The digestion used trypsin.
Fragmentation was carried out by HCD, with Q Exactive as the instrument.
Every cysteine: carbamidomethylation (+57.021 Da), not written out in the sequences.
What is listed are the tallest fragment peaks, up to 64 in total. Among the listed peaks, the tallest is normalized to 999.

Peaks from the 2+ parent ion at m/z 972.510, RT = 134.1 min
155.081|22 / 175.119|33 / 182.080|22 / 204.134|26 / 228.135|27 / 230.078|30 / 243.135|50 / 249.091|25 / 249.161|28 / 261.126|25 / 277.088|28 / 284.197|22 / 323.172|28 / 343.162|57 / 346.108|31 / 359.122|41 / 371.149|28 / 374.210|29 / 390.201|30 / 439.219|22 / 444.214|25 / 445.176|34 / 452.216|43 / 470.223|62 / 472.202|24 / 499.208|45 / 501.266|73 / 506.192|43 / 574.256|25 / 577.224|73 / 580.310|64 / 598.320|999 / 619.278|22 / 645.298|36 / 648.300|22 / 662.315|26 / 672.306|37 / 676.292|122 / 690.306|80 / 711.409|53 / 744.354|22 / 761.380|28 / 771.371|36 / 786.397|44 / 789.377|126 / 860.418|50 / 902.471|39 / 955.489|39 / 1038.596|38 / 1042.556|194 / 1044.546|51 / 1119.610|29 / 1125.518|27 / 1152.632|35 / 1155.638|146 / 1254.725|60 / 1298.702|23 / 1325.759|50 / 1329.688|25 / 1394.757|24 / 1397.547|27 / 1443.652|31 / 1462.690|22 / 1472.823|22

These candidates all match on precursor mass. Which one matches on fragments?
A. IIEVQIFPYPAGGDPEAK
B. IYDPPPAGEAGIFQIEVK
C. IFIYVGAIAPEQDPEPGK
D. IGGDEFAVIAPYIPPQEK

D, sequence IGGDEFAVIAPYIPPQEK. Match counts for b and y ions: 1 for A, 0 for B, 1 for C and 15 for D.

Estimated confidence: 99%
Peak labels: 598.320 -> y5; 1042.556 -> y9; 1155.638 -> y10; 789.377 -> b8; 690.306 -> b7; 501.266 -> y4; 580.310 -> y5-H2O; 1254.725 -> y11; 343.162 -> b4; 711.409 -> y6; 1325.759 -> y12; 452.216 -> int(PPQE); 359.122 -> int(GGDE); 955.489 -> b10-H2O; 902.471 -> b9; 672.306 -> b7-H2O; 771.371 -> b8-H2O; 230.078 -> int(GGD); 374.210 -> int(PYI); 761.380 -> a8; 323.172 -> int(PPQ); 228.135 -> b3; 662.315 -> a7; 261.126 -> int(PY); 472.202 -> b5; 1472.823 -> y13; 284.197 -> int(AVI); 619.278 -> b6